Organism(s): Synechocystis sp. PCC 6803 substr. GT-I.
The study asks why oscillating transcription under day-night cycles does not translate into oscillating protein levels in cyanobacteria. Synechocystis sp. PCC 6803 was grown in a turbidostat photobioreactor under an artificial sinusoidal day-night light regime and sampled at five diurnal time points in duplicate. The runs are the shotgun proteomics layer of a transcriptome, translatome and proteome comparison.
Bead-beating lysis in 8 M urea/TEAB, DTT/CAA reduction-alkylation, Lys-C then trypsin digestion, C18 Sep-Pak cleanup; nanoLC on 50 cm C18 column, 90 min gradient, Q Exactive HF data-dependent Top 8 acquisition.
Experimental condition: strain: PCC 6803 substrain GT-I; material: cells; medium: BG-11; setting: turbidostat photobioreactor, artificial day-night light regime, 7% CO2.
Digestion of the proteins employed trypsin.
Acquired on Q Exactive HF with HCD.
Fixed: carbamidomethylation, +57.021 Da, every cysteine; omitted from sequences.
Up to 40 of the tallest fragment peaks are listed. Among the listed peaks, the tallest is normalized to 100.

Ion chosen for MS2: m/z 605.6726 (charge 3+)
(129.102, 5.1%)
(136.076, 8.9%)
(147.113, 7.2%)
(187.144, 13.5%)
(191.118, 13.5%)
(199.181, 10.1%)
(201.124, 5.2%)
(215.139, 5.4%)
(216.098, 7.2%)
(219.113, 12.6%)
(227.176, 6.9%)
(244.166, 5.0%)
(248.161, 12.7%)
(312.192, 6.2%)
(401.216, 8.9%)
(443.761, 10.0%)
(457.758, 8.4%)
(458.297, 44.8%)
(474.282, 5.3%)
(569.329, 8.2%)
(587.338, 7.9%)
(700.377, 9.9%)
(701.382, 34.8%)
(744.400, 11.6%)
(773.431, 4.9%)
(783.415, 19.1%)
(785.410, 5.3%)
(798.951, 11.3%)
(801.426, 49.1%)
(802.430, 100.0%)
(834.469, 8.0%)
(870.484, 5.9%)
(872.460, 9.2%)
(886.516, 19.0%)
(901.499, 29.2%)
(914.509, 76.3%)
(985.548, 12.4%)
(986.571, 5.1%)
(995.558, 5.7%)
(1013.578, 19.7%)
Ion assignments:
147.113	y1 +K
248.161	y2 +T
458.297	y4 +PL
587.338	y5 +E
701.382	y6 +N
802.430	y7 +T
901.499	y8 +V
798.951	y14^2+
834.469	y15^2+ +A
219.113	b2 +FA
474.282	b4 +VR
700.377	b6 +PE
801.426	b7 +T
401.216	b7^2+
914.509	b8 +L
457.758	b8^2+
1013.578	b9 +V
129.102	y1-H2O
569.329	y5-H2O
785.410	y7-NH3
783.415	b7-H2O
995.558	b9-H2O
191.118	a2
773.431	a7
886.516	a8
187.144	internal TL-CO
201.124	internal VT
215.139	internal TL
216.098	internal TN
312.192	internal PLT
Interpretation: FAVRPETLVTNEPLTK
Confidence: almost certain
Elemental formula: C82H135N21O25 | Mass error: +1.2 ppm | Explained intensity: 87% | Backbone bonds with an ion: 12 of 15 | Order not shown by the fragments: V3-R4, P5-E6, P13-L14